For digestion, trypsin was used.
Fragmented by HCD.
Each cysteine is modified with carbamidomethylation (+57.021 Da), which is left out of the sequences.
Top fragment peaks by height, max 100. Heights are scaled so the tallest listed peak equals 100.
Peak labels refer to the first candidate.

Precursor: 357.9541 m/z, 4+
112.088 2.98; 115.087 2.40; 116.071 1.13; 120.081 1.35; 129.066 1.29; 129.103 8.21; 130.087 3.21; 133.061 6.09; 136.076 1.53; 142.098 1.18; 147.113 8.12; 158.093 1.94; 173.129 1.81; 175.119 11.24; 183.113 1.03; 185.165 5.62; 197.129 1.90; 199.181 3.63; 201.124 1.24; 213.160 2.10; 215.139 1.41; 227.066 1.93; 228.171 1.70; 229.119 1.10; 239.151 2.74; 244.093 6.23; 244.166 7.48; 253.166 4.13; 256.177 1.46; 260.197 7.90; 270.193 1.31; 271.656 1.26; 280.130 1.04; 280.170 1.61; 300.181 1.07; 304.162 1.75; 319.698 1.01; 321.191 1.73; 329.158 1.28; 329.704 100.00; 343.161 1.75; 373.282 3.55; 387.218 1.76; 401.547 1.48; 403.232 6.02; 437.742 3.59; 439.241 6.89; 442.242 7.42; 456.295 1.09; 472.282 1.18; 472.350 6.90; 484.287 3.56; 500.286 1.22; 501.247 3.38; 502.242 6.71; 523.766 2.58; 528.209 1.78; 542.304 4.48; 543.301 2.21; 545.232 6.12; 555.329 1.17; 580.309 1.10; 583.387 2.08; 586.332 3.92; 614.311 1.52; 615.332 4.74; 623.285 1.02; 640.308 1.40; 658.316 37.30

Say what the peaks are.
imm(R-NH3)	112.088
y1-NH3	158.093
y1	175.119
a2	199.181
internal VE-CO	201.124
internal VE	229.119
internal VR	256.177
internal LR	270.193
y4-NH3^2	271.656
y4^2	280.170
y2	304.162
y5-NH3^2	321.191
internal RGD	329.158
y5^2	329.704
y6^2	387.218
y10^3	401.547
y3	403.232
y7^2	437.742
y11^3	439.241
internal LRGD	442.242
internal VRVE	484.287
y9^2	523.766
y4-NH3	542.304
b5	555.329

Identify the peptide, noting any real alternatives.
{"LLRGDTDVRVER": "95%"}

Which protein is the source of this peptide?
Kunitz-type protease inhibitor 1 (SPINT1, O43278), residues 191 to 202.